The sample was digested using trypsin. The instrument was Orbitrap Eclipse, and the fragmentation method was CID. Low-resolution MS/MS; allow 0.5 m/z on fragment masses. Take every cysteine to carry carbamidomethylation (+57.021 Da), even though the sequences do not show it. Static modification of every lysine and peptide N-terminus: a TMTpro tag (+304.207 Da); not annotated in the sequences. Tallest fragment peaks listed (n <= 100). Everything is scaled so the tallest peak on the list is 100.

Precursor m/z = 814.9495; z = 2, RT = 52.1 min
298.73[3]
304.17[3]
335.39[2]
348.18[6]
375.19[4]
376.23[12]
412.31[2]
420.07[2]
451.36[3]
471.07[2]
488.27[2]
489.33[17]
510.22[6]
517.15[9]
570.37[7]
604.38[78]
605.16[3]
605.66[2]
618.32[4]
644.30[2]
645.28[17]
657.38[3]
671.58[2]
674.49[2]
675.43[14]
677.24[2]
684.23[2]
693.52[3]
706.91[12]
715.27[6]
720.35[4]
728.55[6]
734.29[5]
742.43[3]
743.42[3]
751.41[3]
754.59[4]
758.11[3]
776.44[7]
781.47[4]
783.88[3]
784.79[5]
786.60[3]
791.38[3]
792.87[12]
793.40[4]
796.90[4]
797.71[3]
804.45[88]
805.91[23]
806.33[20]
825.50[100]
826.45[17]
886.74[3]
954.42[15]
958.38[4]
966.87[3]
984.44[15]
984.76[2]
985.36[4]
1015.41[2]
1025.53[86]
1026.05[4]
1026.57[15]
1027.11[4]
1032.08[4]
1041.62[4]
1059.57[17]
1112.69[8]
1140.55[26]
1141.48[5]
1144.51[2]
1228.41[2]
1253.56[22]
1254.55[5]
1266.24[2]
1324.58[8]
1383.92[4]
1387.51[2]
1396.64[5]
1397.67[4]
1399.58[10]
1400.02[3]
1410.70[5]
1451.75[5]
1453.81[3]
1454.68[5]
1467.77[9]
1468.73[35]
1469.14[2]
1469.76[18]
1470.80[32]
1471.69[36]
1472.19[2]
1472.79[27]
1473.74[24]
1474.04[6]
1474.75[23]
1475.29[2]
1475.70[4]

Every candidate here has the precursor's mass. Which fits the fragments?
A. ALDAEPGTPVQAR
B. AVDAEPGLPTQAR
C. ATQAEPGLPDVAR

Choose A, ALDAEPGTPVQAR.

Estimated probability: 99%
Ions assigned: 348.18 a1, 376.23 b1, 489.33 b2, 570.37 y5, 604.38 b3, 657.38 b4-H2O, 675.43 b4, 776.44 a5, 804.45 b5, 805.91 precursor-H2O²⁺, 825.50 y8, 826.45 y8+i, 954.42 y9, 1025.53 y10, 1041.62 b8-H2O, 1059.57 b8, 1140.55 y11, 1141.48 y11+i, 1253.56 y12, 1254.55 y12+i, 1454.68 b12